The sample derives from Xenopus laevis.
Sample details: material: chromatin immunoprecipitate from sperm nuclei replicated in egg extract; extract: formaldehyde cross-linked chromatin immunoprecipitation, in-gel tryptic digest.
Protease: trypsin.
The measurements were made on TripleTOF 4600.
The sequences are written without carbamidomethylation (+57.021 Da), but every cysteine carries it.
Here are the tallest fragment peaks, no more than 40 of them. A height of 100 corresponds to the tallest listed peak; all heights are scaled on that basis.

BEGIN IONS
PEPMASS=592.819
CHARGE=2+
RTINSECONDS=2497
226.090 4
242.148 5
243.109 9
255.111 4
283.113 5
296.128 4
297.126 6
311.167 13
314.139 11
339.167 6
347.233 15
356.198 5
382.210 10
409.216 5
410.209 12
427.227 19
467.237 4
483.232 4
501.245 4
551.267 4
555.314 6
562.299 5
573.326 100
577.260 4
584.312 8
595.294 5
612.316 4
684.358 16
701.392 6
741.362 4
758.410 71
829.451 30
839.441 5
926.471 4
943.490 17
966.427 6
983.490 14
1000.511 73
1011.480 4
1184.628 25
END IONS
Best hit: ALGNAGQPESIK - 99%
Mods: none | Molecular formula: C50H85N15O18 | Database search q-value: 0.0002 | Order not fixed by the main ion series: A1-L2, P8-E9, S10-K12
Ions assigned: b3 at 242.148, internal GNA at 243.109, internal PES-H2O at 296.128, internal PES at 314.139, b4-NH3 at 339.167, y3 at 347.233, b4 at 356.198, b5-H2O at 409.216, b5-NH3 at 410.209, b5 at 427.227, b6-NH3 at 467.237, y5-H2O at 555.314, y5 at 573.326, precursor-NH3(2+) at 584.312, b7-NH3 at 595.294, b7 at 612.316, y6-NH3 at 684.358, y6 at 701.392, y7 at 758.410, y8 at 829.451, y9-NH3 at 926.471, y9 at 943.490, y10-NH3 at 983.490, y10 at 1000.511, precursor at 1184.628